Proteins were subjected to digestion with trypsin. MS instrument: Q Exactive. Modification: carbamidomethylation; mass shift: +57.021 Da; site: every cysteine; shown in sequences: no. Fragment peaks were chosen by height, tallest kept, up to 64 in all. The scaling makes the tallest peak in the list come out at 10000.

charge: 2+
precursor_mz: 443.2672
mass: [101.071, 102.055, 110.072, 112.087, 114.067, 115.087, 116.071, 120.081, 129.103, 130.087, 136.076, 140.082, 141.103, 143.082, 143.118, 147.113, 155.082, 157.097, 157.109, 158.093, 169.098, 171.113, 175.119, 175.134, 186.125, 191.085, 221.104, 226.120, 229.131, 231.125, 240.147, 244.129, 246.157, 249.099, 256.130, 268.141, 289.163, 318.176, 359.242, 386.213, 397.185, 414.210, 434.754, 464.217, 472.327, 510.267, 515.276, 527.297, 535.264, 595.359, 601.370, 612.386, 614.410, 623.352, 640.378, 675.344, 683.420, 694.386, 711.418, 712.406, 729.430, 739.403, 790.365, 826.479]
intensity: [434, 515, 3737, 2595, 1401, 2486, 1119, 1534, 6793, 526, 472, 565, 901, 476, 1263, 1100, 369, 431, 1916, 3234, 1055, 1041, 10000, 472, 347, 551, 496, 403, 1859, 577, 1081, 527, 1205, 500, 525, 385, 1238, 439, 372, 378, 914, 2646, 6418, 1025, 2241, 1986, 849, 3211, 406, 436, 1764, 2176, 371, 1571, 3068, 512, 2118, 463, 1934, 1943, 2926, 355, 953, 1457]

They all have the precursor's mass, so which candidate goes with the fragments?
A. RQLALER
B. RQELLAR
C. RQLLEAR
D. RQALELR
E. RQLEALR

Choose B, RQELLAR.

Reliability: firm
Peak labels: 101.071 imm(Q), 102.055 imm(E), 112.087 imm(R-NH3), 157.109 y1-H2O, 158.093 y1-NH3, 175.119 y1, 229.131 y2-NH3, 246.157 y2, 268.141 b2-NH3, 359.242 y3, 386.213 a3, 397.185 b3-NH3, 414.210 b3, 434.754 parent-NH3^2, 472.327 y4, 510.267 b4-NH3, 527.297 b4, 601.370 y5, 612.386 a5, 623.352 b5-NH3, 640.378 b5, 683.420 a6, 694.386 b6-NH3, 711.418 b6, 712.406 y6-NH3, 729.430 y6